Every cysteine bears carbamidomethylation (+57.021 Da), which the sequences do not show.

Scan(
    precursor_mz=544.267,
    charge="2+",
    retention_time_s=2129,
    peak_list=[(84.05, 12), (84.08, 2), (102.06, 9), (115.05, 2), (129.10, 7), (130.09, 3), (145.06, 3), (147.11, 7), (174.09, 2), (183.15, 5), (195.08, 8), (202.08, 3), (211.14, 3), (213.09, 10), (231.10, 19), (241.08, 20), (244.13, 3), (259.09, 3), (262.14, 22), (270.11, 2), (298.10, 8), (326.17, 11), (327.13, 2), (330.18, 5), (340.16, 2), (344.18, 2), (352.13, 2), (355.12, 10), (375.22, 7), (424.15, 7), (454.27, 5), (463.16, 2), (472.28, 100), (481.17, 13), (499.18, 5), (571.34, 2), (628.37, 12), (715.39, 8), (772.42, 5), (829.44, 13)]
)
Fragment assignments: 84.05 imm. E-H2O | 84.08 imm. K-NH3 | 102.06 a1+ | 115.05 int. GG | 129.10 y1-H2O+ | 130.09 y1-NH3+ | 145.06 int. GS | 147.11 y1+ | 183.15 int. PL-CO | 202.08 int. GGS | 211.14 int. PL | 231.10 a2+ | 241.08 b2-H2O+ | 244.13 y2-H2O+ | 259.09 b2+ | 262.14 y2+ | 298.10 b3-H2O+ | 326.17 int. PLD | 355.12 b4-H2O+ | 375.22 y3+ | 454.27 y4-H2O+ | 472.28 y4+ | 499.18 b6-H2O+ | 571.34 y5+ | 628.37 y6+ | 715.39 y7+ | 772.42 y8+ | 829.44 y9+
Peptide call: EEGGSGVPLDK
Assignment confidence: 0.99
Modified residues: none | Elemental formula: C45H74N12O19 | Calculated mass: 1086.5193 Da | Bonds covered: 9 of 10 | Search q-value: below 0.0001 | Taxon: Chlamydomonas reinhardtii | Precursor neutral mass: 1086.519 Da | Order taken from the database: none

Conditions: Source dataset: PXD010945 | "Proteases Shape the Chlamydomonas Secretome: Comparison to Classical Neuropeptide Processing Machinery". The sample material stems from Chlamydomonas reinhardtii. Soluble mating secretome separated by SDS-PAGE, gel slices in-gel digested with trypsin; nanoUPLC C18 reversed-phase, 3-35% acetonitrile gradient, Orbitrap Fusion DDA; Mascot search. Sample details: material: soluble secretome of mating gametes; extract: SDS-PAGE gel slice, tryptic digest. Proteins were digested with trypsin. Recorded on Orbitrap Fusion.